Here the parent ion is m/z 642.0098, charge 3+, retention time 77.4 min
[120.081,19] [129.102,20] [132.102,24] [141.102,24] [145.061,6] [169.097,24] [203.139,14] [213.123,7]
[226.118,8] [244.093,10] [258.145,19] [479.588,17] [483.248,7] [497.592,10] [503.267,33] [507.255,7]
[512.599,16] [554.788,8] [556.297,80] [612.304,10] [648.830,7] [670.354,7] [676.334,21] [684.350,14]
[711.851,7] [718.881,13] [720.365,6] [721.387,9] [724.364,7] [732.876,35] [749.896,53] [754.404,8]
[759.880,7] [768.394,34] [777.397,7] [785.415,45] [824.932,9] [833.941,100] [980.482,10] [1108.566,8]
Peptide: SGLPAGPDREGSLKDQLAL - 90%
PTMs: none; Molecular formula: C82H138N24O29; Precursor error: +0.7 ppm; Explained intensity: 49%; Bonds covered: 8 of 18; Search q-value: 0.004; Protein: Elongation factor Ts, mitochondrial (TSFM, P43897); Residues: 170-188; Taxon: Homo sapiens; Measured neutral mass: 1923.008 Da; Residues the ladder does not order: S1-G2, P7-E10, G11-L17
Assigned peaks:
[120.081,19] [unassigned] [129.102,20] [unassigned] [132.102,24] [y1] [141.102,24] [unassigned] [145.061,6] [b2] [169.097,24] [unassigned] [203.139,14] [y2] [213.123,7] [unassigned]
[226.118,8] [internal PAG] [244.093,10] [unassigned] [258.145,19] [b3] [479.588,17] [unassigned] [483.248,7] [unassigned] [497.592,10] [unassigned] [503.267,33] [unassigned] [507.255,7] [unassigned]
[512.599,16] [unassigned] [554.788,8] [unassigned] [556.297,80] [y16+++] [612.304,10] [unassigned] [648.830,7] [unassigned] [670.354,7] [unassigned] [676.334,21] [unassigned] [684.350,14] [unassigned]
[711.851,7] [unassigned] [718.881,13] [unassigned] [720.365,6] [unassigned] [721.387,9] [y13++] [724.364,7] [unassigned] [732.876,35] [unassigned] [749.896,53] [y14++] [754.404,8] [unassigned]
[759.880,7] [unassigned] [768.394,34] [unassigned] [777.397,7] [unassigned] [785.415,45] [y15++] [824.932,9] [y16-H2O++] [833.941,100] [y16++] [980.482,10] [b10] [1108.566,8] [unassigned]

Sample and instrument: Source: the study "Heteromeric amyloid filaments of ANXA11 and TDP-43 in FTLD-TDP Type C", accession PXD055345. Derived from Homo sapiens. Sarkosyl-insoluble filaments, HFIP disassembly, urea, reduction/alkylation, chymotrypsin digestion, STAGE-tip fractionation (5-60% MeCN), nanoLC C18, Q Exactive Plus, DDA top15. Sample details: material: prefrontal cortex, sarkosyl-insoluble filament extract; clinical group: FTLD-TDP type C; extract: sarkosyl-insoluble, chymotrypsin digest; fraction: 3. The protease here was chymotrypsin. The fragmentation method was HCD, and the measurements were made on Q Exactive Plus.